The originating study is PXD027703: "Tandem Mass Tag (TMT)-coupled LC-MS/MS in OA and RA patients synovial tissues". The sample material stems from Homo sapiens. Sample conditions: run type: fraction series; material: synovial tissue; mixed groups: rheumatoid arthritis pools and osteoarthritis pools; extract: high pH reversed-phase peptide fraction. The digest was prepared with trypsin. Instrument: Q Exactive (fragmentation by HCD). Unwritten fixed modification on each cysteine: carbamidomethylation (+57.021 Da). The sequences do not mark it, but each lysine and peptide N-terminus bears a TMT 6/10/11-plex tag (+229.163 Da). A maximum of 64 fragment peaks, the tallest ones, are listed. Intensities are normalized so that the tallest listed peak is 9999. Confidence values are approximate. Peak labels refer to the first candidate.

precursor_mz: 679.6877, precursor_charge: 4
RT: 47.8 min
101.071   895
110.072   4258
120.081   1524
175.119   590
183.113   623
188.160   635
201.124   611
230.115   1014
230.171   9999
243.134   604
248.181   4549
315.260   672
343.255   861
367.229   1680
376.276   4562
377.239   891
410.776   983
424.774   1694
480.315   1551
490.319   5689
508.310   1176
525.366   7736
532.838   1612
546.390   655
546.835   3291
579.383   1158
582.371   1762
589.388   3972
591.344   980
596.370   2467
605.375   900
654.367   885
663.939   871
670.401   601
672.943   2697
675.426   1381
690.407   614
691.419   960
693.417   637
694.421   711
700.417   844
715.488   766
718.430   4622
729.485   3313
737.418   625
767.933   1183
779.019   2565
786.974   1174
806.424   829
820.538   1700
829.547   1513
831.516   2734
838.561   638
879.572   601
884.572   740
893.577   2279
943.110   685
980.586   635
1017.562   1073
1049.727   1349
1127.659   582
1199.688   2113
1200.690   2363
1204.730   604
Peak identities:
101.071: imm. Q
110.072: imm. H
183.113: int VT-H2O
201.124: int VT
230.115: int TQ
230.171: tag ion
243.134: int IE
367.229: b1
376.276: y1
480.315: b2
490.319: y2
508.310: int PPTIV
525.366: b5++
579.383: b3
589.388: y3
663.939: b8-H2O++
672.943: b8++
675.426: y14+++
700.417: y4-H2O
718.430: y4
729.485: b9++
779.019: b10++
820.538: b11-H2O++
829.547: b11++
831.516: y5
884.572: b12-H2O++
893.577: b12++
943.110: b13++
1049.727: b5
Peptide matches:
- HIVLKPPTIVTQVIEVNK (confidence 0.90)
PTMs: only the fixed ones; Chemical formula: C118[13C]12H222N27[15N]3O31; Theoretical neutral mass: 2714.7031 Da; Protein match: Collagen alpha-3(VI) chain (COL6A3, P12111); Location: 426-443; Measured neutral mass: 2714.722 Da; Order not fixed by the main ion series: P6-T8